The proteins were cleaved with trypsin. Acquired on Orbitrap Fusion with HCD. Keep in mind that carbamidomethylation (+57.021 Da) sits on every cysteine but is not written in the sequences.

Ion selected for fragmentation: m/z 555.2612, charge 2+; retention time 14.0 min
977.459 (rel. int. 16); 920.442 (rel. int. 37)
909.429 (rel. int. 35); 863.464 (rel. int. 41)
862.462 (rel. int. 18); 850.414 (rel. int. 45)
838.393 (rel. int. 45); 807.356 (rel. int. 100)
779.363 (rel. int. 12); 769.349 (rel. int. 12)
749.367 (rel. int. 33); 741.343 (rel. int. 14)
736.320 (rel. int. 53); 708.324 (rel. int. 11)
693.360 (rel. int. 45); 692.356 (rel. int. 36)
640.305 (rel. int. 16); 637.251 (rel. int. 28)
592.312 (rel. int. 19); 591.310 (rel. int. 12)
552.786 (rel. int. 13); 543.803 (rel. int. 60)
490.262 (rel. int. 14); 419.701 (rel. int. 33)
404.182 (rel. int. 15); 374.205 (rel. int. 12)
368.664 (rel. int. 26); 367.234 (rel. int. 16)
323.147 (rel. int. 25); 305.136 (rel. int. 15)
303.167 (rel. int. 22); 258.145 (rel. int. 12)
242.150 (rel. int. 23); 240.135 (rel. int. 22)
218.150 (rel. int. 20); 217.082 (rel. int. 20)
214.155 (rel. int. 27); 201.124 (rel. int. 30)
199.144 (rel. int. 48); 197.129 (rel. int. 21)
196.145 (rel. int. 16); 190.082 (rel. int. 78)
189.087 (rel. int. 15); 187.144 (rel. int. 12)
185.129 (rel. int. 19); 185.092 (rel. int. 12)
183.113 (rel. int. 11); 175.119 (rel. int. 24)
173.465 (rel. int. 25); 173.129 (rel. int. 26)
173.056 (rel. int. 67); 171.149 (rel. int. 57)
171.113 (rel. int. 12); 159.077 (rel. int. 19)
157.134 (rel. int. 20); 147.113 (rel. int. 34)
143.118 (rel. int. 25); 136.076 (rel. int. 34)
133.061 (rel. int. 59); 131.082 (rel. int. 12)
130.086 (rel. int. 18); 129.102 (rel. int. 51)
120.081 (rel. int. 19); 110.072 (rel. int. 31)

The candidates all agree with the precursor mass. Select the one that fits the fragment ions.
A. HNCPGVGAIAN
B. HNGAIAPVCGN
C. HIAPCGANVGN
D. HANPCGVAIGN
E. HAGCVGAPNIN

HANPCGVAIGN, labeled D. Number of matched b and y ions: 2 for A, 4 for B, 4 for C, 12 for D and 2 for E.

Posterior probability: 99%
Assigned peaks:
110.07,immonium H
133.06,y1
173.06,y2-NH3
190.08,y2
242.15,internal-AIG
303.17,y3
305.14,b3-H2O
323.15,b3
368.66,b7^2
374.21,y4
404.18,b8^2
637.25,b6
708.32,a7
736.32,b7
779.36,a8
807.36,b8
920.44,b9
977.46,b10